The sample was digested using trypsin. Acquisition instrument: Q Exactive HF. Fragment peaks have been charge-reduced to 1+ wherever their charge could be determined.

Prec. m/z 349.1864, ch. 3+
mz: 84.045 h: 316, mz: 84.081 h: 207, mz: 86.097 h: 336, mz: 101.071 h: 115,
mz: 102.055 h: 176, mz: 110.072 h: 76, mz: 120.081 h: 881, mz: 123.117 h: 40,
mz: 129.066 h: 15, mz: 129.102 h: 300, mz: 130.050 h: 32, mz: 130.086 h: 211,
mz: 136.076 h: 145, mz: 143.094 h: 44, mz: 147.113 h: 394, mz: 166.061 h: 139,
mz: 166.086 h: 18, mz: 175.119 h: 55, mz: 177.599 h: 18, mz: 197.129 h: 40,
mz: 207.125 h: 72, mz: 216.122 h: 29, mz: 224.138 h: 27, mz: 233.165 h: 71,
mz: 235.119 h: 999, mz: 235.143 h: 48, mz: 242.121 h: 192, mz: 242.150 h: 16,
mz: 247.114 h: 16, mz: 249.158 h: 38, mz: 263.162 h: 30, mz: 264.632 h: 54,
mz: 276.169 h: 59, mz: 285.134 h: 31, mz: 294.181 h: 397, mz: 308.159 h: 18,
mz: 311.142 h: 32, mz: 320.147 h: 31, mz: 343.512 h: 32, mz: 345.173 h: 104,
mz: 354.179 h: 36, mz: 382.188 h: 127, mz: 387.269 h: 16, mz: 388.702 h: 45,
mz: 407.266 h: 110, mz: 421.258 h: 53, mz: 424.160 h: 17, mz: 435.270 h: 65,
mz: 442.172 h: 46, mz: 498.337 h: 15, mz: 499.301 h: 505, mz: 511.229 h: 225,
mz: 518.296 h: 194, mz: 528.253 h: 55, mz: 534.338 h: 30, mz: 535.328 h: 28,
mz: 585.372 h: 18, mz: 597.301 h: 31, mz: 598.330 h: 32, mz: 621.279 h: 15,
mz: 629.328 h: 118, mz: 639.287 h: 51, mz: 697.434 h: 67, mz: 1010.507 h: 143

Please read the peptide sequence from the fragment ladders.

For the precursor at m/z 349.1864 in charge state 3+, the neutral mass is 1044.537 Da.

For the y series, read from the C-terminus and start from water plus a proton (19.018):
y1 147.113: +128.095 = K
y2 294.181: +147.068 = F
y3 407.266: +113.085 = L/I
y4 535.328: +128.062 = Q
From the last y ion up to MH+: 510.22 = an unassigned stretch

b series, read from the N-terminus, beginning at a proton (1.007):
b2 235.119: +234.112 = a mass that would fit A + Y, or F + S, or H + P
b3 382.188: +147.069 = F
b4 511.229: +129.041 = E
b5 639.287: +128.058 = Q
Beyond the last b ion, up to the whole peptide (MH+, less water): 388.25 = an unassigned stretch

Reading, N- to C-terminus: <234.112>FEQLFK (unresolved stretches are given as masses). Any L could be I.

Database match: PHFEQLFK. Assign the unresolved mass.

- PH: calculated 234.112, observed 234.112
Whole peptide: calculated 1044.539 Da, measured 1044.537.

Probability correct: 0.99
Peak assignments: 235.12: b(2), 120.08: imm. F, 294.18: y(2), 147.11: y(1), 86.10: imm. L/I, 84.05: imm. E-H2O, 129.10: y(1)-H2O, 511.23: b(4), 130.09: y(1)-NH3, 84.08: imm. K-NH3, 518.30: y(4)-NH3, 102.06: imm. E, 382.19: b(3), 101.07: imm. Q, 407.27: y(3), 110.07: imm. H, 207.13: a(2), 276.17: y(2)-H2O, 639.29: b(5), 311.14: b(5)-H2O^2, 343.51: p-NH3^3, 285.13: internal HF, 320.15: b(5)^2, 535.33: y(4), 247.11: b(4)-H2O^2, 242.15: internal QL, 621.28: b(5)-H2O